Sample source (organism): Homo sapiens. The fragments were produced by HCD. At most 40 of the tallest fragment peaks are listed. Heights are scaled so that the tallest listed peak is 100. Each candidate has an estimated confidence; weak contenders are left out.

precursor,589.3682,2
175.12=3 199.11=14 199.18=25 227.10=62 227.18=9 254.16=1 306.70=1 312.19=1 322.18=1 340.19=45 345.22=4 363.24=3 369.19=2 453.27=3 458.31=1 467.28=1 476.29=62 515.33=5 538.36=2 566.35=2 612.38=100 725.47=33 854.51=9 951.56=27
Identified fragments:
  175.12 y1+ +R
  345.22 y3+ +GL
  458.31 y4+ +L
  515.33 y5+ +G
  612.38 y6+ +P
  306.70 y6++
  725.47 y7+ +L
  363.24 y7++
  854.51 y8+ +E
  951.56 y9+ +P
  476.29 y9++
  227.18 b2+ +LL
  453.27 b4+ +PE
  566.35 b5+ +L
  467.28 y9-H2O++
  199.18 a2+
  538.36 a5+
  199.11 int(PE-CO)
  227.10 int(PE)
  322.18 int(LPE-H2O)
  340.19 int(LPE)
Proposed peptides: {"LLPELPGLGLR": "99%"}
Mods: none; Stretches of unproven order: G9-L10